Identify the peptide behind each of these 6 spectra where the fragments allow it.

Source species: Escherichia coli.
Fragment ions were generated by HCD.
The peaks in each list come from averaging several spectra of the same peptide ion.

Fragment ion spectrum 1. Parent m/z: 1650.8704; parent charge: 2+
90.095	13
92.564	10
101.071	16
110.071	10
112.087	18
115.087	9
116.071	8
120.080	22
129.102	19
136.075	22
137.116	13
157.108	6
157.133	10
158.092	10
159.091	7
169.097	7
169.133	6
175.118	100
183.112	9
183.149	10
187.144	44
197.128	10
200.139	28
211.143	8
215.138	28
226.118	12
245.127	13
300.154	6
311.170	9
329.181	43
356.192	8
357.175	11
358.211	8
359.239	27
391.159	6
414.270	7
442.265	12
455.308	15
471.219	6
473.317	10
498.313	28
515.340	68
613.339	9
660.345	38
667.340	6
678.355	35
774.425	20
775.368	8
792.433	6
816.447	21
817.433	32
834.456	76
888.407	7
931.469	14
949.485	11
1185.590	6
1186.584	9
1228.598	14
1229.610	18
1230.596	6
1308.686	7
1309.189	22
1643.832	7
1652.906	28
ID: TLNLQDYGIAAGNSANLIILPAENGFDALRR
Confidence: 60%
Alternative assignments: none close
Annotation: imm. Q = 101.071 | imm. R-NH3 = 112.087 | imm. F = 120.080 | imm. Y = 136.075 | y1-H2O = 157.108 | y1-NH3 = 158.092 | PA internal = 169.097 | y1 = 175.118 | LP-CO internal = 183.149 | a2 = 187.144 | b2-H2O = 197.128 | LP internal = 211.143 | b2 = 215.138 | DAL internal = 300.154 | b3-H2O = 311.170 | b3 = 329.181 | NLQ internal = 356.192 | LQD internal = 357.175 | GFDA internal = 391.159 | a4 = 414.270 | b4 = 442.265 | NLQD internal = 471.219 | y4-NH3 = 498.313 | y4 = 515.340 | y5-NH3 = 613.339 | b6-H2O = 667.340 | y7-H2O = 816.447 | y7-NH3 = 817.433 | y7 = 834.456 | b8-NH3 = 888.407 | y8-NH3 = 931.469 | y11-NH3 = 1228.598 | y11-NH3 M+1 = 1229.610 | y11-NH3 M+2 = 1230.596 | y25++ = 1308.686

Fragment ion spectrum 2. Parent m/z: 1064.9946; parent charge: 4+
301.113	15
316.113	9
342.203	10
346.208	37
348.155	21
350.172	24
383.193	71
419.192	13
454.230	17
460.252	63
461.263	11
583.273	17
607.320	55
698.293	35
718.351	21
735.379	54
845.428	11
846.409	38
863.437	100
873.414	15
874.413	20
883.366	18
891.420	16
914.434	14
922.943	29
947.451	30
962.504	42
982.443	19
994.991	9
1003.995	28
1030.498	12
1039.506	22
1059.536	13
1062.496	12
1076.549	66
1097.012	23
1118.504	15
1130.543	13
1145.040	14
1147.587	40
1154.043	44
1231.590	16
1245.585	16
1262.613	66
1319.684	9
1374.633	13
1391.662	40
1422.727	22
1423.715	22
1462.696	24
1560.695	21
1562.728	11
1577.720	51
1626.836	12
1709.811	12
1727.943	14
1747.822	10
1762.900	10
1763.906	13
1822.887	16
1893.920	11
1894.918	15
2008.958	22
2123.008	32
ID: [+42.0106]-TM[+15.9949]YATLEEAIDAAREEFLADNPGIDAEN[+0.9840]ANVQQFNAQK
Confidence: 90%
Alternative assignments: none close
Calculated monoisotopic mass: 4255.9492 Da
Bonds covered: 15 of 37
Annotation: ADN internal = 301.113 | DAE internal = 316.113 | y3 = 346.208 | PGID internal = 383.193 | PGIDA internal = 454.230 | y4 = 460.252 | y4 M+1 = 461.263 | PGIDAE internal = 583.273 | y5 = 607.320 | y6-NH3 = 718.351 | y6 = 735.379 | y7-NH3 = 846.409 | y7 = 863.437 | y16++ = 874.413 | y17-NH3++ = 914.434 | y17++ = 922.943 | y8 = 962.504 | y9 = 1076.549 | y31+++ = 1130.543 | y10 = 1147.587 | y11-NH3 = 1245.585 | y11 = 1262.613 | y12-NH3 = 1374.633 | y12 = 1391.662 | y13 = 1462.696 | y14-NH3 = 1560.695 | y14 = 1577.720 | y16 = 1747.822

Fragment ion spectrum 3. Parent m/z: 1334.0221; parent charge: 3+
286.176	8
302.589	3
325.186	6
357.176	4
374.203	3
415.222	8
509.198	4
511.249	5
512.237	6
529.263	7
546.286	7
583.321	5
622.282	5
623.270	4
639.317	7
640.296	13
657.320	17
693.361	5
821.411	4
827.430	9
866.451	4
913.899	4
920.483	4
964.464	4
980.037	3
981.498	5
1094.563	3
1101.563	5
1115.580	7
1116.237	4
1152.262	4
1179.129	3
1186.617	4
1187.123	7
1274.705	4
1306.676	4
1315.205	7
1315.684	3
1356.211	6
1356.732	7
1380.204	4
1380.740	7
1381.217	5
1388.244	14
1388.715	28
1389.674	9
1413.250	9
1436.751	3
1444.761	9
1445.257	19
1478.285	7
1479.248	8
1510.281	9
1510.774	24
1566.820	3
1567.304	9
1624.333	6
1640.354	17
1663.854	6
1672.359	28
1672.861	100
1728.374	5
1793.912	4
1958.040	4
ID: TALENQPNLMIFQQAVEDLIVENDRVVGAVTQM[+15.9949]GLK
Confidence: 90%
Alternative assignments: none close
Calculated monoisotopic mass: 3999.0445 Da
Bonds covered: 15 of 35
Annotation: b3 = 286.176 | PNL internal = 325.186 | LEN internal = 357.176 | b4 = 415.222 | b5-H2O = 511.249 | b5-NH3 = 512.237 | b5 = 529.263 | b6-H2O = 639.317 | b6-NH3 = 640.296 | b6 = 657.320 | y6 = 693.361 | y16++ = 866.451 | y9 = 920.483 | b9-NH3 = 964.464 | b9 = 981.498 | y20++ = 1101.563 | y22++ = 1186.617 | y22++ M+1 = 1187.123 | y12 = 1274.705 | y25-CH4SO++ = 1356.211 | y25-CH4SO++ M+1 = 1356.732 | y25++ = 1388.244 | y26++ = 1444.761 | y26++ M+1 = 1445.257 | y27-CH4SO++ = 1478.285 | y27++ = 1510.281 | y27++ M+1 = 1510.774 | y28++ = 1566.820 | y28++ M+1 = 1567.304 | y30-CH4SO++ = 1640.354 | y30-NH3++ = 1663.854 | y30++ = 1672.359 | y30++ M+1 = 1672.861 | y18 = 1958.040

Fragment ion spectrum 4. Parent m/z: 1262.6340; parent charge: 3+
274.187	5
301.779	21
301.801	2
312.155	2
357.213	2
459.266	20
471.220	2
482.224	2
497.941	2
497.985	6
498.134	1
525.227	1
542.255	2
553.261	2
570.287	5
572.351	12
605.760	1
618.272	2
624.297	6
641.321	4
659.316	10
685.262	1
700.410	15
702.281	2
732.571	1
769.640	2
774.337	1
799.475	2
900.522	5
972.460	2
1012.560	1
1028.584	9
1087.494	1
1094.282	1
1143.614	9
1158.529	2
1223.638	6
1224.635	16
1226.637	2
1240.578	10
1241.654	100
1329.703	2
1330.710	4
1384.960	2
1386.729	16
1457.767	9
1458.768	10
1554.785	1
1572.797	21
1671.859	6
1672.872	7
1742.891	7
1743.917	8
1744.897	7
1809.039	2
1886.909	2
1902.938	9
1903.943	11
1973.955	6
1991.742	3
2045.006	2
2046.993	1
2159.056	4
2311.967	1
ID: TTTVNGGTVHFKGEVVNAAC[+57.0215]AVDAGSVDQTVQLGQVR
Confidence: 99%
Alternative assignments: none close
Calculated monoisotopic mass: 3784.8802 Da
Bonds covered: 18 of 36
Annotation: y2 = 274.187 | y4 = 459.266 | y5 = 572.351 | y6 = 700.410 | y7 = 799.475 | y8 = 900.522 | y9 = 1028.584 | y10 = 1143.614 | y12 = 1329.703 | y13 = 1386.729 | y14 = 1457.767 | y14 M+1 = 1458.768 | y15-H2O = 1554.785 | y15 = 1572.797 | y16 = 1671.859 | y16 M+1 = 1672.872 | y17 = 1742.891 | y17 M+1 = 1743.917 | y17 M+2 = 1744.897 | y18 = 1902.938 | y18 M+1 = 1903.943 | y19 = 1973.955 | y20 = 2045.006 | y21 = 2159.056

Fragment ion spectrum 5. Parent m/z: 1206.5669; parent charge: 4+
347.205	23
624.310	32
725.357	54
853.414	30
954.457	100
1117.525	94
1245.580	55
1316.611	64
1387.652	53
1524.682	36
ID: TDAQNTAAYIGN[+0.9840]GDRAETYTGGLKYDANNIYLAAQYTQTYNATR
Confidence: 35%
Alternative assignments: TDAQNTAAYIGNGDRAETYTGGLKYDANN[+0.9840]IYLAAQYTQTYNATR, probability 10%; TDAQN[+0.9840]TAAYIGNGDRAETYTGGLKYDANNIYLAAQYTQTYNATR, probability 5%; TDAQNTAAYIGNGDRAETYTGGLKYDAN[+0.9840]NIYLAAQYTQTYNATR, probability 5%
These differ only in where the modification sits.
Annotation (first sequence): y3 = 347.205 | y5 = 624.310 | y6 = 725.357 | y7 = 853.414 | y8 = 954.457 | y9 = 1117.525 | y10 = 1245.580 | y11 = 1316.611 | y12 = 1387.652

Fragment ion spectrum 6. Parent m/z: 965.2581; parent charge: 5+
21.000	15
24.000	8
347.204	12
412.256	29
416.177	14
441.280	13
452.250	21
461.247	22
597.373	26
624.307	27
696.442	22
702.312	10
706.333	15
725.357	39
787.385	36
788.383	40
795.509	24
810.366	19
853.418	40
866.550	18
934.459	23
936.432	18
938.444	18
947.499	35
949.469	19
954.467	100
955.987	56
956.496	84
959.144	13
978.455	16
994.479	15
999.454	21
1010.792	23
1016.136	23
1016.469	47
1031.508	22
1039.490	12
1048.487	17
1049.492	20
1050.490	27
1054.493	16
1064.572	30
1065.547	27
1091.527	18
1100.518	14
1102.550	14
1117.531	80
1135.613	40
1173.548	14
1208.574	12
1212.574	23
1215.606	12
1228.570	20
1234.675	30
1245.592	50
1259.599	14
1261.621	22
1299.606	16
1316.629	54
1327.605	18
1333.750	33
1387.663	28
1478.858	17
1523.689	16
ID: TDAQNTAAYIGNGDRAETYTGGLKYDANNIYLAAQYTQTYNATR
Confidence: 90%
Alternative assignments: none close
Calculated monoisotopic mass: 4821.2543 Da
Bonds covered: 15 of 43
Annotation: y3 = 347.204 | b4 = 416.177 | y4 = 461.247 | y5 = 624.307 | b7 = 702.312 | y6 = 725.357 | b16++ = 810.366 | y7 = 853.418 | y8 = 954.467 | y17-NH3++ = 994.479 | b29+++ = 1016.136 | b29+++ M+1 = 1016.469 | b20-H2O++ = 1048.487 | b10 = 1049.492 | y9-NH3 = 1100.518 | y9 = 1117.531 | y10-NH3 = 1228.570 | y10 = 1245.592 | y11-NH3 = 1299.606 | y11 = 1316.629 | y12 = 1387.663 | b29++ = 1523.689